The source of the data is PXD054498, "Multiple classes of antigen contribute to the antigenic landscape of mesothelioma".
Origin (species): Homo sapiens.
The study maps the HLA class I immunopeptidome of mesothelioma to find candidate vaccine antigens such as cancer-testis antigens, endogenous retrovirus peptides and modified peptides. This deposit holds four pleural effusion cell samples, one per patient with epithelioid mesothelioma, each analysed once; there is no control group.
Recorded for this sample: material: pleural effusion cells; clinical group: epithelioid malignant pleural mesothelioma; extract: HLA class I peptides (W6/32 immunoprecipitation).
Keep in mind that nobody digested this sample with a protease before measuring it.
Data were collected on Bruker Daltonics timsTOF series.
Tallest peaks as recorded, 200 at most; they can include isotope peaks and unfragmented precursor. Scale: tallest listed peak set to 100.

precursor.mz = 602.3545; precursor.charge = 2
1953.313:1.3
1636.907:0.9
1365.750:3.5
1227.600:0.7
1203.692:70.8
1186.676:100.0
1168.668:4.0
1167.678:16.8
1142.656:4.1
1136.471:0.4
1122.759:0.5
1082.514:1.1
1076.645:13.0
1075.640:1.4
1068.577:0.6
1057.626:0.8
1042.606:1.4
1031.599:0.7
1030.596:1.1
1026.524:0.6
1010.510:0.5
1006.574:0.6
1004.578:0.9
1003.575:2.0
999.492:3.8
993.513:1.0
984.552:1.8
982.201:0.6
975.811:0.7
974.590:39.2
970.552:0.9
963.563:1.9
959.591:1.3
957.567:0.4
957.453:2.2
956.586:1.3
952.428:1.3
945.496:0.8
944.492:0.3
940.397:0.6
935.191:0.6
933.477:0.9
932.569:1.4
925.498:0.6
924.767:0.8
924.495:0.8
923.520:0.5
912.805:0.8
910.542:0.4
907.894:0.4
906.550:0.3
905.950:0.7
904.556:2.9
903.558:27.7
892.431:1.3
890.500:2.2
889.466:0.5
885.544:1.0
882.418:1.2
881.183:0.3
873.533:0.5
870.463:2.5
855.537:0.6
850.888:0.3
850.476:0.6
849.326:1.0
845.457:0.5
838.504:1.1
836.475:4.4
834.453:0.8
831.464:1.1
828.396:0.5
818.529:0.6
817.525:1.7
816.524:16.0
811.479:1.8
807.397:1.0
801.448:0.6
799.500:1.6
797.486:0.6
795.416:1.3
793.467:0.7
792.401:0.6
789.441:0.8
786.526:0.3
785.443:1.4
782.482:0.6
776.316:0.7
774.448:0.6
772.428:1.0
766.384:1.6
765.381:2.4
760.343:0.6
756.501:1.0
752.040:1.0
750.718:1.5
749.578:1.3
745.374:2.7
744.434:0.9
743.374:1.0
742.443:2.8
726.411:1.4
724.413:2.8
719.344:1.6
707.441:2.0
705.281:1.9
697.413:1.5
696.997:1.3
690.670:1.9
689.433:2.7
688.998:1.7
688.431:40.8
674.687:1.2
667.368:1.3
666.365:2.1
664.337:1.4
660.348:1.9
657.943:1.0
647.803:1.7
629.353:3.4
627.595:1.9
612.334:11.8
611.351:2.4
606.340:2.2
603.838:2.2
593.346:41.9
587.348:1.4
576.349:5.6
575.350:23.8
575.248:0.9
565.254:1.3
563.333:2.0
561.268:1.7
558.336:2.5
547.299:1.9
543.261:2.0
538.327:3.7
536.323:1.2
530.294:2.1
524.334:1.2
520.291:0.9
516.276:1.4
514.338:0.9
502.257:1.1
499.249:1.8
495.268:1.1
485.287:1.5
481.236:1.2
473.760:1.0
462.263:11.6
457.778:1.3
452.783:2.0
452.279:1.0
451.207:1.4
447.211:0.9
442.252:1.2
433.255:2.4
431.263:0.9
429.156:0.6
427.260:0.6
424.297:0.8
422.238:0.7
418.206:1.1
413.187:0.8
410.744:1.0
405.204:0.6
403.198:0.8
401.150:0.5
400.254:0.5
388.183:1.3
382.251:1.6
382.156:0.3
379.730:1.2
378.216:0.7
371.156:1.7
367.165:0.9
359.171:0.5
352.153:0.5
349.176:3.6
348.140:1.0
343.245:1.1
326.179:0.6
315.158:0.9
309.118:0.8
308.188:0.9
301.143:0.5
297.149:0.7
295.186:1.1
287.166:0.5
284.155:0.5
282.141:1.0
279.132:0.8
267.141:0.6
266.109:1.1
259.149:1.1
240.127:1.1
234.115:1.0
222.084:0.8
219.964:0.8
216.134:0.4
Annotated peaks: 349.176: y3+ | 462.263: y4+ | 575.350: y5+ | 688.431: y6+ | 816.524: y7+ | 903.558: y8+ | 452.279: y8++ | 974.590: y9+ | 1075.640: y10+ | 538.327: y10++ | 301.143: b3+ | 388.183: b4+ | 516.276: b5+ | 629.353: b6+ | 742.443: b7+ | 855.537: b8+ | 799.500: y7-NH3+ | 400.254: y7-NH3++ | 885.544: y8-H2O+ | 956.586: y9-H2O+ | 957.567: y9-NH3+ | 1057.626: y10-H2O+ | 371.156: b4-NH3+ | 499.249: b5-NH3+ | 611.351: b6-H2O+ | 612.334: b6-NH3+ | 838.504: b8-NH3+ | 593.346: precursor-H2O++ | 1203.692: precursor+ | 216.134: int SK | 287.166: int ASK | 576.349: y5+ iso1 | 689.433: y6+ iso1 | 817.525: y7+ iso1 | 818.529: y7+ iso2 | 904.556: y8+ iso1
Interpretation: QTASKLILSSR (prob. 99%)
Monoisotopic mass: 1202.6983 Da
Mass error: -3.2 ppm
Matched intensity: 51%
Backbone bonds with an ion: 8 of 10
Protein's organism: Homo sapiens
Residues whose order the peaks leave open: S9-R11